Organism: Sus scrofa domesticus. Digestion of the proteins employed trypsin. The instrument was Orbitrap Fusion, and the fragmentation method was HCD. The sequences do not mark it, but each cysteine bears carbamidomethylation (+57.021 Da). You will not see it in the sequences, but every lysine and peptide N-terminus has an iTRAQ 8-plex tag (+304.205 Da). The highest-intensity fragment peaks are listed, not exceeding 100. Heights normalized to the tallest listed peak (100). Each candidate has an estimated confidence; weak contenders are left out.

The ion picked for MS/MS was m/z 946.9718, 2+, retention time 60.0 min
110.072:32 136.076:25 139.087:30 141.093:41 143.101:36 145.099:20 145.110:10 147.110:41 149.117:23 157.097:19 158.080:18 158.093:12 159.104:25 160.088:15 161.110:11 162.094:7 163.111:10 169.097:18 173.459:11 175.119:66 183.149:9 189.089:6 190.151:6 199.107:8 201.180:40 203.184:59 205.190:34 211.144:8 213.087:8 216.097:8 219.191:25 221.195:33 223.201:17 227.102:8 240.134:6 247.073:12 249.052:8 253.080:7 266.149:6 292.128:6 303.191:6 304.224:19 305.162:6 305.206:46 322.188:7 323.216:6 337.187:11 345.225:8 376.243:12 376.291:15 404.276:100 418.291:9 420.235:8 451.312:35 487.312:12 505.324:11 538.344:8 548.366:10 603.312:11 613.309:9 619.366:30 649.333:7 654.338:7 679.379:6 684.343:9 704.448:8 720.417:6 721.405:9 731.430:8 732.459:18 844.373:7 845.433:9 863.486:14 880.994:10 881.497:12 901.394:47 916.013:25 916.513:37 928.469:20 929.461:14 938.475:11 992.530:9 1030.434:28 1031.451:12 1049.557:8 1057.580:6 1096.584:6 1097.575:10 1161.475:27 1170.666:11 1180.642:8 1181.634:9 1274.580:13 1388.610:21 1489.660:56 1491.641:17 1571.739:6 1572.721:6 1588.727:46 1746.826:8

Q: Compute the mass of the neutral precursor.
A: From (m/z − 1.00728) × 2 we get 1891.929 Da.

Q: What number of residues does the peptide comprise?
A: A total of 13 residues.

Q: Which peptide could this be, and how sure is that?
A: VTNLMEGCAYQFR
Estimated confidence: 99%

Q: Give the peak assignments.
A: 404.28 = b1; 175.12 = y1; 1489.66 = y12; 901.39 = y7; 619.37 = b3; 1030.43 = y8; 1161.48 = y9; 136.08 = imm Y; 1388.61 = y11; 732.46 = b4; 376.29 = a1; 863.49 = b5; 1274.58 = y10; 158.09 = y1-NH3; 487.31 = b2-H2O; 505.32 = b2; 992.53 = b6; 613.31 = y4; 684.34 = y5; 1049.56 = b7; 322.19 = y2; 844.37 = y6; 305.16 = y2-NH3; 1571.74 = b11

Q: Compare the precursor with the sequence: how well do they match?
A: The theoretical m/z is 946.9686, which gives an error of +3.3 ppm.

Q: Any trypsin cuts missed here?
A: None present.